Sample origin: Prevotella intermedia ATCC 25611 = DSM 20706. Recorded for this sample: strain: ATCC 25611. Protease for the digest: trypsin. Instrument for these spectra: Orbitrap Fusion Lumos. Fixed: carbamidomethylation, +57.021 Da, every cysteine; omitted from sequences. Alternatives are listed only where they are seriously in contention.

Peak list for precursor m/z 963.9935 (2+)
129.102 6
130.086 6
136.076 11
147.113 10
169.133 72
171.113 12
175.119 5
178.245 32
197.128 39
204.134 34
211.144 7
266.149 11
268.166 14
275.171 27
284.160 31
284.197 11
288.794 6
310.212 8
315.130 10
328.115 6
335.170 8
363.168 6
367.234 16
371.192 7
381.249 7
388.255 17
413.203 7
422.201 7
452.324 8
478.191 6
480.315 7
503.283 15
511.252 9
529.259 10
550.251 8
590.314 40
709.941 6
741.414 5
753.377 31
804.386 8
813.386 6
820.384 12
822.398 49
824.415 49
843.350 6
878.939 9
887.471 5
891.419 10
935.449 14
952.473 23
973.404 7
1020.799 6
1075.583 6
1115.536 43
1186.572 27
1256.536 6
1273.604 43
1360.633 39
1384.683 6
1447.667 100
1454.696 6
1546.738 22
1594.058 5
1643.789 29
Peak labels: 147.113: y1, 204.134: y2, 275.171: y3, 388.255: y4, 503.283: y5, 590.314: y6, 753.377: y7, 824.415: y8, 952.473: y9, 1115.536: y10, 1186.572: y11, 1273.604: y12, 1360.633: y13, 1447.667: y14, 1546.738: y15, 1643.789: y16, 822.398: y16²⁺, 878.939: y17²⁺, 171.113: b2, 284.197: b3, 381.249: b4, 480.315: b5, 741.414: b8, 129.102: y1-H2O, 130.086: y1-NH3, 935.449: y9-NH3, 813.386: y16-H2O²⁺, 452.324: a5, 169.133: int(PV-CO), 197.128: int(PV), 211.144: int(LP), 266.149: int(PVS-H2O), 268.166: int(GLP), 284.160: int(PVS), 310.212: int(LPV), 363.168: int(AYQ), 367.234: int(GLPV), 371.192: int(PVSS), 529.259: int(PVSSSA), 136.076: imm. Y
Match: IGLPVSSSAYQAYSDIAGK (low); alternatively LGLPVSSSAYQAYSDIAGK (low)
The sequence fits with Ile and with Leu.
Observed mass: 1925.972 Da